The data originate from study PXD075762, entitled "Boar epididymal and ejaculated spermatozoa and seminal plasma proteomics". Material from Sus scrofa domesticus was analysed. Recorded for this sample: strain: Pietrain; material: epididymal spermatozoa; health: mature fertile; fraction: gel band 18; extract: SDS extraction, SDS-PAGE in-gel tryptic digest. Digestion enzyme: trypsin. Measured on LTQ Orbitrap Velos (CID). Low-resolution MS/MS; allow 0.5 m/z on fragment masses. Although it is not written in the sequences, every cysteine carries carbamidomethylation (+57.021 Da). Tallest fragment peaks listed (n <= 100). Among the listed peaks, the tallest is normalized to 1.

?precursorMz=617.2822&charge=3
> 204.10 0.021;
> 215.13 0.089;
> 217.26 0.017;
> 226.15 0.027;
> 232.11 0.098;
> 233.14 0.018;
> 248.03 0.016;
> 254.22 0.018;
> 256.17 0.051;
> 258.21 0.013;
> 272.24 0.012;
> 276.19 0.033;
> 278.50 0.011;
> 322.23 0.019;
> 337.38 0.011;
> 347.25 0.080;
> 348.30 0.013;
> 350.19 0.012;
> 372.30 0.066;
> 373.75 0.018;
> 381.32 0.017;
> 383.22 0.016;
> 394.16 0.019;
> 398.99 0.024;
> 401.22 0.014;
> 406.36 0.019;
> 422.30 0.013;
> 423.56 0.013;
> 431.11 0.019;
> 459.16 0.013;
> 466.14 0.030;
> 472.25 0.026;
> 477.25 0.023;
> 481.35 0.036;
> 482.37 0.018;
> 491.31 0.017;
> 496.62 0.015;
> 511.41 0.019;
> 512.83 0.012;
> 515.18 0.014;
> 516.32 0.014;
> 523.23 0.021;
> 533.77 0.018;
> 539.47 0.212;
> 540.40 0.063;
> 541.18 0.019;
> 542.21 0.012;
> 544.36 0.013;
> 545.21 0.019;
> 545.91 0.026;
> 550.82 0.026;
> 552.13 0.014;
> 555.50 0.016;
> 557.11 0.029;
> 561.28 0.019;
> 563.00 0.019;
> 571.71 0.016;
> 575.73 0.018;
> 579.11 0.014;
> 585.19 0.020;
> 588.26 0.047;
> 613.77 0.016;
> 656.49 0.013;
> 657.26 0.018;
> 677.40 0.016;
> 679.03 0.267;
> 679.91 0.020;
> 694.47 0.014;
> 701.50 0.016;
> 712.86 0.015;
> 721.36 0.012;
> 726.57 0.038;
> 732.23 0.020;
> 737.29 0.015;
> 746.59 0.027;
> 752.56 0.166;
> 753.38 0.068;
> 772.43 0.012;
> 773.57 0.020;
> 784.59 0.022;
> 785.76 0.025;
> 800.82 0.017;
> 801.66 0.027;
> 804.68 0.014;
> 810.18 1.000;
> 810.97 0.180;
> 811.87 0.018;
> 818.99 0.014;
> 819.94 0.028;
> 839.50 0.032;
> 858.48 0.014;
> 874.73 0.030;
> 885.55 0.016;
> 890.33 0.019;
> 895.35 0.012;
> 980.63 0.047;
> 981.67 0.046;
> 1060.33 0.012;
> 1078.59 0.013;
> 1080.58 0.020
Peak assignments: y(3) +PQK 372.30, y(6) +CLK 773.57, y(7) +T 874.73, y(11)^2+ 679.03, y(12)^2+ +F 752.56, y(13)^2+ +D 810.18, b(2) +AC 232.11, b(3) +D 347.25, b(9)^2+ 539.47, b(2)-NH3 215.13, a(2) 204.10
Sequences that fit:
* ACDFYDGFTCLKPQK: 0.99
Chemical formula: C82H120N20O25S2 | Calculated mass: 1848.8175 Da | Backbone bonds with an ion: 6 of 14 | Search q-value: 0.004 | Precursor neutral mass: 1848.825 Da | Termini: one end was not made by the enzyme